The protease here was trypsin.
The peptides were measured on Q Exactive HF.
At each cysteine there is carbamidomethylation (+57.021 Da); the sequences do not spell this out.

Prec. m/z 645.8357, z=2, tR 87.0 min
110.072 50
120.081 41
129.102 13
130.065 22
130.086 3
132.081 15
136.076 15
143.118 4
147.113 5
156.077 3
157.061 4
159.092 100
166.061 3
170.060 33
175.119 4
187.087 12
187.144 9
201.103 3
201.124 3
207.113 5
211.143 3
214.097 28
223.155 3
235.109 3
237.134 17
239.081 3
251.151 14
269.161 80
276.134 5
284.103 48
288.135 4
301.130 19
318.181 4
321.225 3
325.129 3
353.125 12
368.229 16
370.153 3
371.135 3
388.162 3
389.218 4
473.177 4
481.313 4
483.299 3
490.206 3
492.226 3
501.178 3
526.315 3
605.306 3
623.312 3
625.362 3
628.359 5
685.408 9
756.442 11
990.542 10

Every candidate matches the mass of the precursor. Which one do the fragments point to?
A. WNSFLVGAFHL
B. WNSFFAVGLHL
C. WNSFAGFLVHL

Selected: C, WNSFAGFLVHL. Series b and y, matched ions: 5 for A, 5 for B and 8 for C.

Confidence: secure, 99%
Peak identities: 110.072 = imm H, 120.081 = imm F, 159.092 = imm W, 207.113 = int(SF-CO), 235.109 = int(SF), 237.134 = int(VH), 251.151 = y2-H2O, 269.161 = y2, 276.134 = int(FAG), 284.103 = b2-NH3, 301.130 = b2, 318.181 = int(GFL), 368.229 = y3, 370.153 = b3-H2O, 371.135 = b3-NH3, 388.162 = b3, 389.218 = int(AGFL), 481.313 = y4, 685.408 = y6, 756.442 = y7, 990.542 = y9